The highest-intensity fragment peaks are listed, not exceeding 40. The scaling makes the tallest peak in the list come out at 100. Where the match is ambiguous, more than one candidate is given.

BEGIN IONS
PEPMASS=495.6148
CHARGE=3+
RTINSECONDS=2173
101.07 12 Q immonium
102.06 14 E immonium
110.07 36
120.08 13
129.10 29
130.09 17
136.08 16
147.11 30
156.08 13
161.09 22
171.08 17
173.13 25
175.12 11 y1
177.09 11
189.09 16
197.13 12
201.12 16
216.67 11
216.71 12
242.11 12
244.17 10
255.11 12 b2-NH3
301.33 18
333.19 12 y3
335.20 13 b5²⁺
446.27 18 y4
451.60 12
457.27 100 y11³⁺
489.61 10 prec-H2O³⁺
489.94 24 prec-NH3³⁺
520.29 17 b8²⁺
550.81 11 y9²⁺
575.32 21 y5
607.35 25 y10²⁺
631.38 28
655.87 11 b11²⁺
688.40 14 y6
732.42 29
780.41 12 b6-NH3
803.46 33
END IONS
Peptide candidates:
#1 DRIQRQLEITGR | very strong
PTMs: none
Molecular formula: C61H109N23O20
Calculated mass: 1483.8219 Da
Bonds covered: 9 of 11
Protein's organism: Mus musculus
Neutral mass: 1483.823 Da
Order not fixed by the main ion series: Q4-R5, T10-G11

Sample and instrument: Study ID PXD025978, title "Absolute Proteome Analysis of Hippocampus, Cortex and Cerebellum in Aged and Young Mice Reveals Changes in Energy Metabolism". Sample from Mus musculus. Recorded for this sample: strain: C57BL/10J; extract: SDS lysate, MED FASP LysC and trypsin digest. The digest was prepared with trypsin. Mass spectrometer Q Exactive HF, fragmentation HCD.